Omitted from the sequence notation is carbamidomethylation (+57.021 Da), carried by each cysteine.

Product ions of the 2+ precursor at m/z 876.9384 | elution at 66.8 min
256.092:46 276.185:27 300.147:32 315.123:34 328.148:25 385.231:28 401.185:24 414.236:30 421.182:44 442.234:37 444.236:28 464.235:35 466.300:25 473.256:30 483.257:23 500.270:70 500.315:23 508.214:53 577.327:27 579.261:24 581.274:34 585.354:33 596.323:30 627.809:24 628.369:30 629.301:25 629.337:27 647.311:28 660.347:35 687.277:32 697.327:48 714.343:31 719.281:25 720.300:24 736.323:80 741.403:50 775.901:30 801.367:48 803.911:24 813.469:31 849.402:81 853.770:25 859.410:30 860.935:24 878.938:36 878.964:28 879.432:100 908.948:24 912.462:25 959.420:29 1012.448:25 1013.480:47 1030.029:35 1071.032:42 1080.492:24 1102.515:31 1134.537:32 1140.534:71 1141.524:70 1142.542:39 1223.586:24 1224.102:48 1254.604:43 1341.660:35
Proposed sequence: EGLLSLQYLDLSCNK
Confidence: 0.99
Modified residues: only the fixed ones; Elemental formula: C76H125N19O26S; Calculated monoisotopic mass: 1751.8764 Da; Mass error: -8.1 ppm; Share of listed intensity explained: 22%; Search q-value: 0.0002; Order not fixed by the main ion series: E1-L3, L4-S5, D10-L11, C13-K15
What each peak is: 300.147 -> b3+, 421.182 -> y3+, 500.270 -> b5+, 508.214 -> y4+, 736.323 -> y6+, 741.403 -> b7+, 803.911 -> y14-NH3++, 849.402 -> y7+, 1140.534 -> y9+

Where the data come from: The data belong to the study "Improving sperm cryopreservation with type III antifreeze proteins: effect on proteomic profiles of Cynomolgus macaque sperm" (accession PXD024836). Sample conditions: organism: Macaca fascicularis; material: sperm. Proteolysis was carried out with trypsin. What were the spectra measured on? timsTOF Pro.